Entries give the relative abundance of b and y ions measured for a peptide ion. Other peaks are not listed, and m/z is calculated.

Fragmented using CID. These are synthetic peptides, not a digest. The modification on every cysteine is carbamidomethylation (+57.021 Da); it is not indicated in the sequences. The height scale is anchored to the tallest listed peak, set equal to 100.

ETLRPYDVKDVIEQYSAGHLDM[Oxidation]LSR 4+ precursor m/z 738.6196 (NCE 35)
BEGIN PEAKS
375.2350   1 <y(3)>,
444.2238   4 <y(7) 2+>,
472.7346   1 <y(8) 2+>,
500.2827   3 <b(4)>,
508.2531   3 <y(9) 2+>,
520.2752   1 <b(13) 3+>,
522.2704   5 <y(4)>,
551.7691   5 <y(10) 2+>,
609.3117   13 <b(10) 2+>,
617.2965   2 <y(16) 3+>,
633.3008   7 <y(11) 2+>,
637.2974   10 <y(5)>,
658.8459   14 <b(11) 2+>,
659.9948   20 <y(17) 3+>,
689.0128   9 <b(18) 3+>,
693.0176   100 <y(18) 3+>,
697.3301   10 <y(12) 2+>,
715.3879   6 <b(12) 2+>,
750.3815   7 <y(6)>,
760.3988   3 <b(6)>,
761.8514   18 <y(13) 2+>,
772.3937   3 <b(20) 3+>,
779.9092   3 <b(13) 2+>,
810.7360   6 <b(21) 3+>,
818.3934   37 <y(14) 2+>,
843.9385   3 <b(14) 2+>,
859.7479   5 <b(22) 3+>,
867.9276   14 <y(15) 2+>,
870.0990   3 <y(22) 3+>,
875.4258   73 <b(7)>,
887.4404   5 <y(7)>,
897.4425   2 <b(23) 3+>,
925.4411   57 <y(16) 2+>,
926.4532   24 <b(24) 3+>,
941.4763   1 <y(24) 3+>,
944.4619   7 <y(8)>,
968.9862   2 <b(16) 2+>,
974.4942   20 <b(8)>,
989.4886   4 <y(17) 2+>,
1033.0155   3 <b(18) 2+>,
1039.0228   2 <y(18) 2+>,
1101.5449   2 <b(19) 2+>,
1102.5310   8 <y(10)>,
1265.5942   2 <y(11)>
END PEAKS

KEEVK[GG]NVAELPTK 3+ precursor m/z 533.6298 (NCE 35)
BEGIN PEAKS
248.1605   1 <y(2)>,
258.1448   4 <b(2)>,
345.2133   9 <y(3)>,
364.7005   5 <b(5) 2+>,
379.2263   3 <y(7) 2+>,
387.1874   7 <b(3)>,
421.7220   6 <b(6) 2+>,
436.2478   3 <y(8) 2+>,
458.2973   12 <y(4)>,
471.2562   59 <b(7) 2+>,
486.2558   26 <b(4)>,
506.7747   11 <b(8) 2+>,
557.3168   7 <y(9) 2+>,
571.2960   4 <b(9) 2+>,
587.3399   25 <y(5)>,
606.8510   2 <y(10) 2+>,
627.8381   4 <b(10) 2+>,
658.3770   100 <y(6)>,
671.3723   3 <y(11) 2+>,
676.3644   2 <b(11) 2+>,
726.8883   5 <b(12) 2+>,
728.3937   10 <b(5)>,
735.8936   8 <y(12) 2+>,
757.4454   9 <y(7)>,
842.4366   4 <b(6)>,
871.4883   7 <y(8)>,
941.5051   1 <b(7)>
END PEAKS

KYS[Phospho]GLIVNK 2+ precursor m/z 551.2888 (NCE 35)
BEGIN PEAKS
237.1577   1 <y(4) 2+>,
261.1557   68 <y(2)>,
292.1656   51 <b(2)>,
315.1384   1 <b(5) 2+>,
360.2242   64 <y(3)>,
459.1639   8 <b(3)>,
473.3082   50 <y(4)>,
478.2361   2 <b(8) 2+>,
487.2414   7 <y(8) 2+>,
516.1854   6 <b(4)>,
586.3923   10 <y(5)>,
629.2695   20 <b(5)>,
643.4138   100 <y(6)>,
742.3535   55 <b(6)>,
810.4121   37 <y(7)>,
841.4219   65 <b(7)>,
955.4648   35 <b(8)>,
973.4754   30 <y(8)>
END PEAKS

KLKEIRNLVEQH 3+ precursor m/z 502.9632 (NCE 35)
BEGIN PEAKS
156.0768   29 <y(1)>,
242.1863   8 <b(2)>,
250.1656   1 <b(4) 2+>,
284.1353   9 <y(2)>,
370.2813   4 <b(3)>,
384.7581   5 <b(6) 2+>,
413.1779   8 <y(3)>,
441.7796   3 <b(7) 2+>,
448.2408   3 <y(7) 2+>,
504.7829   4 <y(8) 2+>,
512.2463   5 <y(4)>,
547.8558   16 <b(9) 2+>,
569.3042   36 <y(9) 2+>,
612.4079   80 <b(5)>,
625.3304   11 <y(5)>,
633.3517   100 <y(10) 2+>,
676.4064   99 <b(11) 2+>,
689.8937   100 <y(11) 2+>,
739.3734   5 <y(6)>,
1008.5585   3 <y(8)>,
1223.7471   9 <b(10)>
END PEAKS

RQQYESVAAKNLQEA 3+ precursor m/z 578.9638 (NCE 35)
BEGIN PEAKS
219.0975   5 <y(2)>,
347.1561   8 <y(3)>,
387.2112   3 <y(7) 2+>,
396.6854   1 <b(6) 2+>,
422.7298   2 <y(8) 2+>,
446.2196   16 <b(7) 2+>,
472.2640   4 <y(9) 2+>,
481.7382   22 <b(8) 2+>,
515.7800   3 <y(10) 2+>,
517.2567   16 <b(9) 2+>,
638.3256   3 <b(11) 2+>,
694.8677   49 <b(12) 2+>,
702.3781   7 <y(6)>,
705.3315   2 <b(5)>,
758.8970   100 <b(13) 2+>,
773.4152   9 <y(7)>,
792.3635   3 <b(6)>,
823.4183   17 <b(14) 2+>,
844.4523   10 <y(8)>,
891.4319   6 <b(7)>,
962.4690   2 <b(8)>,
1033.5061   5 <b(9)>
END PEAKS

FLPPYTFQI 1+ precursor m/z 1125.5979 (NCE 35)
BEGIN PEAKS
719.3763   2 <b(6)>,
768.3926   1 <y(6)>,
865.4454   100 <y(7)>,
866.4447   10 <b(7)>,
994.5033   8 <b(8)>
END PEAKS

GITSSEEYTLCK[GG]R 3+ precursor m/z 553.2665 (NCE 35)
BEGIN PEAKS
171.1128   2 <b(2)>,
272.1605   2 <b(3)>,
345.6894   3 <y(4) 2+>,
396.2133   3 <y(5) 2+>,
417.2568   1 <y(2)>,
477.7449   1 <y(6) 2+>,
577.2875   6 <y(3)>,
606.7875   2 <y(8) 2+>,
650.3035   7 <y(9) 2+>,
690.3716   3 <y(4)>,
693.8195   10 <y(10) 2+>,
744.3434   100 <y(11) 2+>,
791.4193   1 <y(5)>
END PEAKS

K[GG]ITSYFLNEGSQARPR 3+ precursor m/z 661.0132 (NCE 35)
BEGIN PEAKS
272.1717   2 <y(2)>,
356.2292   11 <b(2)>,
357.7039   2 <y(6) 2+>,
386.2146   4 <y(7) 2+>,
457.2769   4 <b(3)>,
507.7574   3 <y(9) 2+>,
544.3090   2 <b(4)>,
564.2994   3 <y(10) 2+>,
605.8088   1 <b(9) 2+>,
627.3685   1 <y(5)>,
634.3195   2 <b(10) 2+>,
637.8336   10 <y(11) 2+>,
707.3723   3 <b(5)>,
719.3653   12 <y(12) 2+>,
762.8813   13 <y(13) 2+>,
813.4052   100 <y(14) 2+>,
854.4407   1 <b(6)>,
855.4339   3 <b(14) 2+>,
869.9472   9 <y(15) 2+>
END PEAKS

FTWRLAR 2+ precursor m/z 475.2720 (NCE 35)
BEGIN PEAKS
175.1190   55 <y(1)>,
246.1561   13 <y(2)>,
249.1234   20 <b(2)>,
258.1743   4 <y(4) 2+>,
351.2139   32 <y(5) 2+>,
359.2401   38 <y(3)>,
388.2161   3 <b(6) 2+>,
401.7378   22 <y(6) 2+>,
515.3412   4 <y(4)>,
591.3038   20 <b(4)>,
701.4205   8 <y(5)>,
704.3879   14 <b(5)>,
775.4250   100 <b(6)>,
802.4683   4 <y(6)>
END PEAKS

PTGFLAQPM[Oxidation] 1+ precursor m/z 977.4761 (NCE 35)
BEGIN PEAKS
391.1646   2 <y(3)>,
403.1976   4 <b(4)>,
462.2017   1 <y(4)>,
516.2817   9 <b(5)>,
587.3188   12 <b(6)>,
715.3774   100 <b(7)>,
779.3756   1 <y(7)>,
812.4301   4 <b(8)>
END PEAKS

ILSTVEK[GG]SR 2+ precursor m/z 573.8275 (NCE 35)
BEGIN PEAKS
175.1190   7 <y(1)>,
227.1754   26 <b(2)>,
262.1510   14 <y(2)>,
314.2074   9 <b(3)>,
366.7036   8 <y(5) 2+>,
415.2551   2 <b(4)>,
417.2274   15 <y(6) 2+>,
443.2556   5 <b(7) 2+>,
460.7434   79 <y(7) 2+>,
486.7717   8 <b(8) 2+>,
504.2889   29 <y(3)>,
514.3235   17 <b(5)>,
517.2855   35 <y(8) 2+>,
633.3315   100 <y(4)>,
643.3661   4 <b(6)>,
732.3999   31 <y(5)>,
833.4476   25 <y(6)>,
885.5040   15 <b(7)>,
920.4796   97 <y(7)>,
972.5360   8 <b(8)>,
1033.5636   6 <y(8)>
END PEAKS